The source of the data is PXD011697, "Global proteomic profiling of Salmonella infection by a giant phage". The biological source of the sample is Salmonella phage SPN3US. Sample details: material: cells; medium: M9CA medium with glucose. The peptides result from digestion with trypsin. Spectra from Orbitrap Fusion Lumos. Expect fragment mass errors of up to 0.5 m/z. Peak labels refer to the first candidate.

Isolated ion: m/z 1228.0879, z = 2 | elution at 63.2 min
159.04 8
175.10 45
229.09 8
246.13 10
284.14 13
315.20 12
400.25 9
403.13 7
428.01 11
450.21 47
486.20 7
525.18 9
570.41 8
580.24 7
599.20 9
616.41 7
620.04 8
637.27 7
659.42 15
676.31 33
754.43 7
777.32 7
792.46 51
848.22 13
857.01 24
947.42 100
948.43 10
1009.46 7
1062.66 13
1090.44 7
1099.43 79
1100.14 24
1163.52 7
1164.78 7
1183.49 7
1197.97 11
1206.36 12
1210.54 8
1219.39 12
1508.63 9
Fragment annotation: y1+ at 175.10, y2+ at 246.13, y4+ at 450.21, y6+ at 676.31, y7+ at 777.32, y9+ at 947.42, y14++ at 792.46, y15++ at 857.01, y19++ at 1099.43, b4+ at 315.20, b5+ at 428.01, b9+ at 1009.46, b13+ at 1508.63, y2-NH3+ at 229.09, y19-H2O++ at 1090.44, y21-H2O++ at 1183.49, a5+ at 400.25, y8+ or y15-H2O++ at 848.22, parent-H2O++ at 1219.39, immonium W at 159.04, y9+ isotope at 948.43
Putative peptide: AADGLWEEHRVEDVATPEGFAR, probability 0.99
Modifications: none
Monoisotopic mass: 2454.1564 Da
Precursor error: +2.0 ppm
Intensity explained: 73%
Backbone bonds with an ion: 12 of 21
Neutral mass: 2454.161 Da
Order not shown by the fragments: A1-D3, W6-E7, R10-D13, V14-A15, P17-E18, G19-F20